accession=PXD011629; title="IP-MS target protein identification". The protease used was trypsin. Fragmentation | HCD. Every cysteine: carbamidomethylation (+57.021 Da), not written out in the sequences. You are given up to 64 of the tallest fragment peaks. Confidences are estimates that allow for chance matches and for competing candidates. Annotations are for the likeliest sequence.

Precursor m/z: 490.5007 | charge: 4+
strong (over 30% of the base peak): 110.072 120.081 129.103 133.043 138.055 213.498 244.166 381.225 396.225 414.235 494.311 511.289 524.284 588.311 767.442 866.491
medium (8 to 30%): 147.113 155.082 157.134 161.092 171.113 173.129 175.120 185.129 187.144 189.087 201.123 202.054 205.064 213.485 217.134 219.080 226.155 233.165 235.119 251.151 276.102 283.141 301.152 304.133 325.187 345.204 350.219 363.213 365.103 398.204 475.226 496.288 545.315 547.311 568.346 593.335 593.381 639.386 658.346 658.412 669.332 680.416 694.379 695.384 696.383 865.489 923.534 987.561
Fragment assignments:
* 110.072 = imm(H)
* 120.081 = imm(F)
* 129.103 = y1-H2O
* 133.043 = imm(C(cam))
* 147.113 = y1
* 205.064 = int. M[+15.9949]G
* 219.080 = int. AM[+15.9949]
* 226.155 = y2-H2O
* 235.119 = int. HP
* 244.166 = y2
* 251.151 = int. IH
* 276.102 = int. AM[+15.9949]G
* 283.141 = b3-H2O
* 301.152 = b3
* 304.133 = int. M[+15.9949]GV
* 350.219 = int. VIH
* 363.213 = y3-H2O
* 381.225 = y3
* 396.225 = b4-H2O
* 414.235 = b4
* 494.311 = y4
* 511.289 = b5
* 593.381 = y5
* 680.416 = y6
* 767.442 = y7
* 923.534 = y9
What it could be:
* DGKLPFCAM[+15.9949]GVSSVIHPK, 99%
Formula: C86H139N23O25S2 | Theoretical neutral mass: 1957.9754 Da | Bonds covered: 11 of 17 | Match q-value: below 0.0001 | Order taken from the database: D1-K3, F6-M9, G10-V11